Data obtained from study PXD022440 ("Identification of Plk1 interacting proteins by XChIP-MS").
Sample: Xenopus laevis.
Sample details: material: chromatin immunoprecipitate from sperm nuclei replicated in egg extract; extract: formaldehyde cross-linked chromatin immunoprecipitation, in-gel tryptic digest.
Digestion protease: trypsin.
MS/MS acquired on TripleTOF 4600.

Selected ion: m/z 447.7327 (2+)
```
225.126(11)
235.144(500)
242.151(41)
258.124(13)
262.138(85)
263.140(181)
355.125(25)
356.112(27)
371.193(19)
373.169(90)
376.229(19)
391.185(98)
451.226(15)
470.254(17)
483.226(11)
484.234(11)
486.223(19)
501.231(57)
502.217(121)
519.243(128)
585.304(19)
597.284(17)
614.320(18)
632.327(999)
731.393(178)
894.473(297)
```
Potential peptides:
* YVIQEDK	0.99
Mods: none
Formula: C40H63N9O14
Theoretical neutral mass: 893.4494 Da
Explained intensity: 85%
Bonds covered: 5 of 6
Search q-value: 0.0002
Order taken from the database: D6-K7
Peak labels: 262.138 (y2) | 391.185 (y3) | 519.243 (y4) | 632.327 (y5) | 731.393 (y6) | 263.140 (b2) | 376.229 (b3) | 373.169 (y3-H2O) | 501.231 (y4-H2O) | 502.217 (y4-NH3) | 614.320 (y5-H2O) | 235.144 (a2) | 242.151 (int IQ) | 371.193 (int IQE) | 486.223 (int IQED)